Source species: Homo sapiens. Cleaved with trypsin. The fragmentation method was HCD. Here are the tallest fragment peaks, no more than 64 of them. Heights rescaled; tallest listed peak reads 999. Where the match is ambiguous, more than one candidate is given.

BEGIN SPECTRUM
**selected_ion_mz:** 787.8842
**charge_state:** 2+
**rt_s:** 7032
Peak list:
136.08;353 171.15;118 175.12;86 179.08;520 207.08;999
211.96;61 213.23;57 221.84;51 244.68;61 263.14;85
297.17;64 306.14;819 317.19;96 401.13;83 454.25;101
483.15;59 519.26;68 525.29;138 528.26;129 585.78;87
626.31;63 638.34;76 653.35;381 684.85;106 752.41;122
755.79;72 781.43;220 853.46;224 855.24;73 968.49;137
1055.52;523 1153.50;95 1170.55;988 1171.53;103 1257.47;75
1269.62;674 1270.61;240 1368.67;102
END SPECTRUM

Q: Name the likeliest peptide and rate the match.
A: [+43.0058]-YVVDSDTVQAHAAR (prob. 0.99)

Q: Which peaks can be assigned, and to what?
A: b1 at 207.08 | y11 at 1170.55 | b2 at 306.14 | y12 at 1269.62 | y10 at 1055.52 | a1 at 179.08 | y6 at 653.35 | Y immonium at 136.08 | y8 at 853.46 | y5 at 525.29 | y9 at 968.49 | y10++ at 528.26 | y7 at 752.41 | y13++ at 684.85 | y13 at 1368.67 | y4 at 454.25 | y3 at 317.19 | y11++ at 585.78 | y1 at 175.12 | y10-H2O++ at 519.26 | y12-H2O++ at 626.31

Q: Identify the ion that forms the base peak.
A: That's b1 at m/z 207.08, in other words the first residue (Y), charge 1+.

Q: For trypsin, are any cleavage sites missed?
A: There are none.